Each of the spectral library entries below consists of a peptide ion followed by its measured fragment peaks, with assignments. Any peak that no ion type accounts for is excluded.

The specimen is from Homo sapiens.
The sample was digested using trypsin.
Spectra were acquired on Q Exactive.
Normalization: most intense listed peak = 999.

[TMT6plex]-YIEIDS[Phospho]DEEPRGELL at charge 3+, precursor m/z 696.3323
132.10	183	y1
230.17	326	cleaved tag
245.18	53	y2
254.16	76	int(PR)
365.24	147	a1
393.23	540	b1
440.22	189	int(EPRG)
478.32	117	a2
506.31	441	b2
553.31	65	int(PRGEL)
607.36	181	a3
635.36	999	b3
666.39	45	y6-H2O
684.40	593	y6
720.44	53	a4
748.44	192	b4
813.44	85	y7
863.46	101	b5
872.91	69	b13-H3PO4++
924.47	51	y8-H2O
942.48	72	y8
1047.51	111	b7-H3PO4
1176.56	42	b8-H3PO4
1241.56	69	y11-H3PO4
1305.59	67	b9-H3PO4
Assignment confidence: near certain, 99%

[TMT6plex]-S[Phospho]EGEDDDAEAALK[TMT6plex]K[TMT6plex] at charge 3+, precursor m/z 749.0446
230.17	999	cleaved tag
376.27	372	y1
397.17	55	b1
423.81	57	y3++
428.23	70	b2-H3PO4
459.33	60	y4++
494.85	164	y5++
594.89	193	y7++
652.40	95	y8++
709.92	52	y9++
716.38	201	p-H3PO4+++
729.32	60	b5-H3PO4
733.53	100	y2
844.35	57	b6-H3PO4
846.62	81	y3
917.65	66	y4
988.69	75	y5
1057.35	52	b7
Assignment confidence: near certain, 99%